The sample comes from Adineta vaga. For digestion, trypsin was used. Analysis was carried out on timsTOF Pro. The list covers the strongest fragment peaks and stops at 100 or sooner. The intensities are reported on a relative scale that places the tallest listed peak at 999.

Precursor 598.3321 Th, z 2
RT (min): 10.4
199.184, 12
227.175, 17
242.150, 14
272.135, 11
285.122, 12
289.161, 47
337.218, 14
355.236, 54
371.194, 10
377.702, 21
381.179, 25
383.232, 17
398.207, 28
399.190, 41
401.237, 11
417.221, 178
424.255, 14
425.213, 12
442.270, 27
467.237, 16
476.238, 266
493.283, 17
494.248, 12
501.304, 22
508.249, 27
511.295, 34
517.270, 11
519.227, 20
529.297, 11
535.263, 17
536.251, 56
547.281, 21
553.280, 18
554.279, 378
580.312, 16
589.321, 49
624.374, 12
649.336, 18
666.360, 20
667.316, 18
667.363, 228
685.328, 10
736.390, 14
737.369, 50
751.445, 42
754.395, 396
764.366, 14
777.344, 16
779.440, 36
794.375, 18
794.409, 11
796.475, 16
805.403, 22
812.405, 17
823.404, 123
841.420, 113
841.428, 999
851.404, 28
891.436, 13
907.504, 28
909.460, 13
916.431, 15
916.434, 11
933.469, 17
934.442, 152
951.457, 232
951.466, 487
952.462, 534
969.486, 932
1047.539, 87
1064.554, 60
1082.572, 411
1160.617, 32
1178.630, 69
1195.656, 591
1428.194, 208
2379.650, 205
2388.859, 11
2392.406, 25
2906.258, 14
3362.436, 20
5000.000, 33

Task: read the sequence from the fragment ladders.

For precursor m/z 598.3321 and charge 2+: neutral mass 1194.650 Da.

The y-ion series, read from the C-terminus, with a start of 19.018 (water plus a proton):
y2 289.161: +270.143 = a gap, perhaps N + R
y3 417.221: +128.060 = Q
y4 554.279: +137.058 = H
y5 667.363: +113.084 = L/I
y6 754.395: +87.032 = S
y7 841.428: +87.033 = S
y8 969.486: +128.058 = Q
y9 1082.572: +113.086 = L/I
Last y ion to whole peptide (MH+): 113.08 = L/I

Reading from the N-terminal end, the b series starts at a proton (1.007):
b2 227.175: +226.168 = tentatively L/I + L/I
b3 355.236: +128.061 = Q
b4 442.270: +87.034 = S
b5 529.297: +87.027 = S
b7 779.440: +250.143 = a gap, perhaps H + L/I
b8 907.504: +128.064 = Q
Delta (MH+ - H2O - last b): 270.14 = a gap, perhaps N + R

Combined: LLQSSLHQ[270.143]. These steps give only the mass of each gap. L = Leu or Ile.

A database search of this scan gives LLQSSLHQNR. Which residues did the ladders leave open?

- NR: calculated 270.144, observed 270.143
Peptide mass: 1194.647 Da (calculated).

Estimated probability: 99%
Fragment matches: 289.161 y2, 417.221 y3, 554.279 y4, 667.363 y5, 754.395 y6, 377.702 y6++, 841.428 y7, 969.486 y8, 1082.572 y9, 227.175 b2, 355.236 b3, 442.270 b4, 529.297 b5, 779.440 b7, 907.504 b8, 272.135 y2-NH3, 736.390 y6-H2O, 737.369 y6-NH3, 951.466 y8-H2O, 952.462 y8-NH3, 476.238 y8-H2O++, 1064.554 y9-H2O, 424.255 b4-H2O, 624.374 b6-H2O, 199.184 a2, 501.304 a5, 751.445 a7, 589.321 p-H2O++, 1195.656 p, 242.150 internal-LQ, 425.213 internal-SSLH